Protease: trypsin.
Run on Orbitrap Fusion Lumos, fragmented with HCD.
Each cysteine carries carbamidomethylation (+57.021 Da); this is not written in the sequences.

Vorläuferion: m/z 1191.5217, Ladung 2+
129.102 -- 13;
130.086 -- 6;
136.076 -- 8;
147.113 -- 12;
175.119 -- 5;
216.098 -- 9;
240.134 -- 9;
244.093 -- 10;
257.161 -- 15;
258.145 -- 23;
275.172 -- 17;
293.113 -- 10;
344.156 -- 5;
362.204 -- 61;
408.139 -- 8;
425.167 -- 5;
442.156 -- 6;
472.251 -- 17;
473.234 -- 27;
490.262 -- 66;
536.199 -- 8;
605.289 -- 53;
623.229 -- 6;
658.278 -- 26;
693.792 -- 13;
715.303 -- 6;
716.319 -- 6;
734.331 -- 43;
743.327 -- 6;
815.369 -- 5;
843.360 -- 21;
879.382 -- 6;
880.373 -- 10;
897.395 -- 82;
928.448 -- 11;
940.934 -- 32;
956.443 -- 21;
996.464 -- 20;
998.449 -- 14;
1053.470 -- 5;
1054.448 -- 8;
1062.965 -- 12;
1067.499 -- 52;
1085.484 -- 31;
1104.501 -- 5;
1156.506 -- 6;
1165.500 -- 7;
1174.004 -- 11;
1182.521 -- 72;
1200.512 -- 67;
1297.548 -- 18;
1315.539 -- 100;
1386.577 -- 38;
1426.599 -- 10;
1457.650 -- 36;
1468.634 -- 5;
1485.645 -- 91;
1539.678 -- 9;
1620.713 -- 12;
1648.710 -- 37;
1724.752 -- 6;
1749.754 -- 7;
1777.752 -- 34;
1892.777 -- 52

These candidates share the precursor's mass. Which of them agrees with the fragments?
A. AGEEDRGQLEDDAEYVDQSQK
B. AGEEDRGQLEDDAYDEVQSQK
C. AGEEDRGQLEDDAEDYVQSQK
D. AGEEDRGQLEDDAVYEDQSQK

D (AGEEDRGQLEDDAVYEDQSQK). Matched b and y ions per candidate: 27 for A, 25 for B, 25 for C and 31 for D.

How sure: 99%
Assignments: 129.102 -> y1-H2O, 130.086 -> y1-NH3, 136.076 -> immonium Y, 147.113 -> y1, 216.098 -> int QS, 244.093 -> int DQ, 257.161 -> y2-H2O, 258.145 -> y2-NH3, 275.172 -> y2, 293.113 -> int YE, 344.156 -> int QSQ, 362.204 -> y3, 408.139 -> int YED, 472.251 -> y4-H2O, 473.234 -> y4-NH3, 490.262 -> y4, 536.199 -> int YEDQ, 605.289 -> y5, 658.278 -> b6, 693.792 -> b13 2+, 715.303 -> b7, 716.319 -> y6-H2O, 734.331 -> y6, 743.327 -> b14 2+, 815.369 -> a8, 843.360 -> b8, 879.382 -> y7-H2O, 880.373 -> y7-NH3, 897.395 -> y7, 928.448 -> a9, 940.934 -> y16 2+, 956.443 -> b9, 996.464 -> y8, 998.449 -> y17 2+, 1062.965 -> y18 2+, 1067.499 -> y9, 1085.484 -> b10, 1165.500 -> y10-NH3, 1182.521 -> y10, 1200.512 -> b11, 1297.548 -> y11, 1315.539 -> b12, 1386.577 -> b13, 1426.599 -> y12, 1457.650 -> a14, 1485.645 -> b14, 1539.678 -> y13, 1620.713 -> a15, 1648.710 -> b15, 1724.752 -> y15, 1749.754 -> a16, 1777.752 -> b16, 1892.777 -> b17